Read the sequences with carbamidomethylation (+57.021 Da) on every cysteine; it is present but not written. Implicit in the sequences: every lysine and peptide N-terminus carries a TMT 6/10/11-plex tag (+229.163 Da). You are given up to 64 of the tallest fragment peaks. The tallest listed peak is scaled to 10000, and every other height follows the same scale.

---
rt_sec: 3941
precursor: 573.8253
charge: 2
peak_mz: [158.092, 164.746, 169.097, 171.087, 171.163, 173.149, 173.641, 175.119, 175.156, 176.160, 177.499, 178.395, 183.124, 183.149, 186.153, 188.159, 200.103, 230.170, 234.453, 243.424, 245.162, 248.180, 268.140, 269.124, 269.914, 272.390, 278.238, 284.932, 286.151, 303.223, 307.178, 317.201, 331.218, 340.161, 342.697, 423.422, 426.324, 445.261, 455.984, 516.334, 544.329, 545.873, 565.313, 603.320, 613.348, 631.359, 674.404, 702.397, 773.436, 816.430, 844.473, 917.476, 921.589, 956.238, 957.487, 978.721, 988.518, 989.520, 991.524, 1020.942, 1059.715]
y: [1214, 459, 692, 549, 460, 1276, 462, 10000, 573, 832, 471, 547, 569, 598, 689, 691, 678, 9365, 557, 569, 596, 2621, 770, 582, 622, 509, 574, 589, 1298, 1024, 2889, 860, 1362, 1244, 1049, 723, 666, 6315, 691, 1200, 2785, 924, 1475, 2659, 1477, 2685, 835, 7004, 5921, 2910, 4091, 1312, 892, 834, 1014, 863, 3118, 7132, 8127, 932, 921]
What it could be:
1. TNVSAAAQR 99%
Modifications: only the fixed ones
Formula: C44[13C]4H84N15[15N]O16
Matched intensity: 57%
Bonds covered: 8 of 8
Species: Homo sapiens
Observed mass: 1145.636 Da
Order not shown by the fragments: none
Matched peaks: 158.092 y1-NH3, 175.119 y1, 200.103 internal AQ, 230.170 whole tag, 286.151 y2-NH3, 303.223 a1, 331.218 b1, 342.697 y7-H2O++, 445.261 b2, 516.334 a3, 544.329 b3, 565.313 prec-NH3++, 603.320 y6, 613.348 b4-H2O, 631.359 b4, 674.404 a5, 702.397 b5, 773.436 b6, 816.430 y8, 844.473 b7

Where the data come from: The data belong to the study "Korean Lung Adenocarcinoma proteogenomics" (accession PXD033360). The sample comes from Homo sapiens. Recorded for this sample: material: lung tissue; clinical group: never-smoker lung adenocarcinoma without EGFR or ALK alteration; extract: tryptic peptides, high-pH reversed-phase fraction, global proteome; fraction: 6. Protease for the digest: trypsin. Acquisition: HCD on Q Exactive.